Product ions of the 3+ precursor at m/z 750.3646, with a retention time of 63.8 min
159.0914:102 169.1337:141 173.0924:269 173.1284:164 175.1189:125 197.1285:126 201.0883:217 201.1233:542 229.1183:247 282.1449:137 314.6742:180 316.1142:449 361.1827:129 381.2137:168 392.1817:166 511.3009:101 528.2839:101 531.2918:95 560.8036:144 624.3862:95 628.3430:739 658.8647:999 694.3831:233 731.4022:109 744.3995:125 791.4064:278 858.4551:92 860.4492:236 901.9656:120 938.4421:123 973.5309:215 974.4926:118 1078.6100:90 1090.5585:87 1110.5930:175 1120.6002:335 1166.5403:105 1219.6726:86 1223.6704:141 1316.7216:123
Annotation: y4 = 511.30; y5 +L = 624.39; y10 = 1110.59; y11 +L = 1223.67; y13++ +TY = 744.40; y15++ +N[+0.9840]L = 858.46; y16++ +S = 901.97; b2 +AE = 201.09; b3 +D = 316.11; a2 = 173.09
Assignment: AEDMSN[+0.9840]LTYLNDASVLHNLK (0.95)
Intensity explained: 22% | Cleavages seen: 9 of 19 | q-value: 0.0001 | From protein: Myosin heavy chain, muscle (PSYICH_LOCUS1747, A0A9P0CBR1) | Species: Psylliodes chrysocephalus | Residues the ladder does not order: A1-E2, N6-L7, T8-Y9, N11-V15, H17-K20

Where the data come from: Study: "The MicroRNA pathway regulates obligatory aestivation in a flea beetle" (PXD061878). In terms of species, the sample is from Psylliodes chrysocephalus. Experimental condition: material: whole body, adult females (pool of 4). The proteins had been digested by trypsin. Acquisition details: instrument Q Exactive, fragmentation HCD.